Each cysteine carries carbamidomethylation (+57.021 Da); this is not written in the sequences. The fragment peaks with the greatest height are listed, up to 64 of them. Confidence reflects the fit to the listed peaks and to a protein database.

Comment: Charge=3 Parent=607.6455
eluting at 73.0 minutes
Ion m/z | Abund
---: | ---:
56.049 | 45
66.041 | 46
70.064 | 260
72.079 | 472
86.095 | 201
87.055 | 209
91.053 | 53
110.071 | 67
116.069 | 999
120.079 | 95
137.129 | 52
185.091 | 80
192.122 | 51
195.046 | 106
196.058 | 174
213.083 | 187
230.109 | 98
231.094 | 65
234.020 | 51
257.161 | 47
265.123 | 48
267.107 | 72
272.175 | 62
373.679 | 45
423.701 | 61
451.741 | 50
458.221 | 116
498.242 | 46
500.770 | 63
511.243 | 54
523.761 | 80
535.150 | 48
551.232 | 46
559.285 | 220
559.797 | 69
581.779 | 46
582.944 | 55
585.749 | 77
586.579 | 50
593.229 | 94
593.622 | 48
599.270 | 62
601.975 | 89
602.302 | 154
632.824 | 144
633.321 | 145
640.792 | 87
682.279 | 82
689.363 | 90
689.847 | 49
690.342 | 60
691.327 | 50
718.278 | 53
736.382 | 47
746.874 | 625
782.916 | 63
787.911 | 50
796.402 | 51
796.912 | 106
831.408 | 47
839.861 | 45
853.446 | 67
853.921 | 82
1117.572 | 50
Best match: IVHETEHSLAFLDVNP
Estimated probability: 99%
Could also be: none
PTMs: none | Monoisotopic mass: 1819.9105 Da | Bonds covered: 8 of 15 | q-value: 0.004 | From protein: HIT family hydrolase (hit, I3R165) | Location: 18-33 | Termini: one end was not made by the enzyme | Stretches of unproven order: I1-H7, S8-L9
Matched peaks:
imm(P)	70.064
imm(V)	72.079
imm(L/I)	86.095
imm(N)	87.055
imm(H)	110.071
y1	116.069
imm(F)	120.079
y2-NH3	213.083
y2	230.109
internal-HE	267.107
b7 2+	423.701
b8-H2O 2+	458.221
b9 2+	523.761
b10 2+	559.285
precursor-NH3 3+	601.975
b11 2+	632.824
b11 2+ M+1	633.321
b12 2+	689.363
b6-H2O	691.327
b13 2+	746.874
b14 2+	796.402
b15 2+	853.446
b10	1117.572

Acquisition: The sample material stems from Haloferax mediterranei ATCC 33500. Conditions of this sample: strain: R-4 (ATCC 33500); material: membrane fraction (detergent micelles); genotype: wild type; treatment: anaerobic with 50 mM nitrate (denitrifying); time: 6 days anaerobic incubation; medium: 20% salt water with 0.5% yeast extract; extract: Triton X-100 solubilised membrane proteins; method: reversed-phase peptide LC, positive ESI QTOF, Auto MS/MS. Proteins were digested with trypsin. Fragmentation was carried out by CID.